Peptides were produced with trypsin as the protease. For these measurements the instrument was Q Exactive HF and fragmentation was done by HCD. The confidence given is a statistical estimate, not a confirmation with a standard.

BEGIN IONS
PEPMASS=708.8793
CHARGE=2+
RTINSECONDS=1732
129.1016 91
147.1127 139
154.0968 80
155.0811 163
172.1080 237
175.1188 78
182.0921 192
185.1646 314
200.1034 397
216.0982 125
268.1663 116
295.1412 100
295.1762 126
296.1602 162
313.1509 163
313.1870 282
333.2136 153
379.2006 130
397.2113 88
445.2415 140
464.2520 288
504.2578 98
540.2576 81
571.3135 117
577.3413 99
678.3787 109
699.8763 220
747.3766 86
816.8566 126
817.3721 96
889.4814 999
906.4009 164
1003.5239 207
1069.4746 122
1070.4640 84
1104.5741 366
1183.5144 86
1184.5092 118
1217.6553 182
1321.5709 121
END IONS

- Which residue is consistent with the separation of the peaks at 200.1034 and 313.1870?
  The gap equals 113.0836 and corresponds to leucine or isoleucine (L/I), which has a residue mass of 113.0841.

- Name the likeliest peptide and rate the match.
  QAITNPNTIMSVK - 0.99

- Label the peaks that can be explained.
  129.1016 [y1-18], 147.1127 [y1], 172.1080 [a2], 182.0921 [b2-18], 200.1034 [b2], 216.0982 [internal TN], 295.1412 [internal TNP-18], 295.1762 [b3-18], 296.1602 [b3-17], 313.1509 [internal TNP], 313.1870 [b3], 333.2136 [y3], 397.2113 [b4-17], 445.2415 [y8^2], 464.2520 [y4], 577.3413 [y5], 678.3787 [y6], 699.8763 [precursor-18^2], 889.4814 [y8], 1003.5239 [y9], 1104.5741 [y10], 1217.6553 [y11]

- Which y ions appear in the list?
  y1, y3, y4, y5, y6, y8, y9, y10 and y11.

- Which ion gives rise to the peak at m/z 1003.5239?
  m/z 1003.5239 represents y9, namely the last 9 residues (NPNTIMSVK), charge 1+.

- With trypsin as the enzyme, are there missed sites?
  Zero.